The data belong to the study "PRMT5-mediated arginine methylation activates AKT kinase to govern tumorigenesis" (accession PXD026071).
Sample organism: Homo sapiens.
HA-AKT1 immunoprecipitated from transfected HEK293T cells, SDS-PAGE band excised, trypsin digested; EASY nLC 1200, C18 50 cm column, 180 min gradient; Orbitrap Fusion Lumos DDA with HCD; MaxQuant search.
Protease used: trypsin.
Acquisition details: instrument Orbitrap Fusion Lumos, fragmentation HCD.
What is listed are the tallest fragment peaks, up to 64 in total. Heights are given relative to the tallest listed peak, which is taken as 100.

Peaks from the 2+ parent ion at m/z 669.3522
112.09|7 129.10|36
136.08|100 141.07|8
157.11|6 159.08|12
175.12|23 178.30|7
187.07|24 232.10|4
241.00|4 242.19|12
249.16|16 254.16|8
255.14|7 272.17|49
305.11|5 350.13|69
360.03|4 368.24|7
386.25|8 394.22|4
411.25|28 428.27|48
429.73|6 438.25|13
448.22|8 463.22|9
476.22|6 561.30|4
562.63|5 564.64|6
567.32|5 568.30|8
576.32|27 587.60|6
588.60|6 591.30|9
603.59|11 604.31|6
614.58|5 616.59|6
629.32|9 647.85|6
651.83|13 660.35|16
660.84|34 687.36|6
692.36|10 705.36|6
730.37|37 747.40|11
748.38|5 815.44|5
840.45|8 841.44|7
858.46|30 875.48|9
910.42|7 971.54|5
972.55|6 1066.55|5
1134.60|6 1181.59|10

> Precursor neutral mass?
First m/z − 1.00728, then × 2: 1336.690 Da.

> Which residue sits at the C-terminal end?
Arginine, R.

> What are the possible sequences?
GEYIKTW(+31.99)RPR [0.90]

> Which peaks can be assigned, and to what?
- R-17 immonium, 112.09
- Y immonium, 136.08
- y1-18, 157.11
- a2, 159.08
- y1, 175.12
- b2, 187.07
- internal IK, 242.19
- y2-18, 254.16
- y2-17, 255.14
- y2, 272.17
- b3, 350.13
- y3-17, 411.25
- y3, 428.27
- y6-17(2+), 429.73
- y6(2+), 438.25
- b4, 463.22
- internal TW(+31.99)R, 476.22
- internal IKTW(+31.99), 561.30
- y8-18(2+), 567.32
- y8(2+), 576.32
- y4-17, 629.32
- prec-18(2+), 660.35
- prec-17(2+), 660.84
- b6, 692.36
- y5-17, 730.37
- y5, 747.40
- y6-17, 858.46
- y6, 875.48
- b7, 910.42
- y7-17, 971.54
- y7-17 iso1, 972.55
- y8-17, 1134.60

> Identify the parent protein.
RAC-beta serine/threonine-protein kinase (AKT2, P31751), residues 16 to 25; number of other genes with the same peptide: 1.

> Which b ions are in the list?
b2, b3, b4, b6 and b7.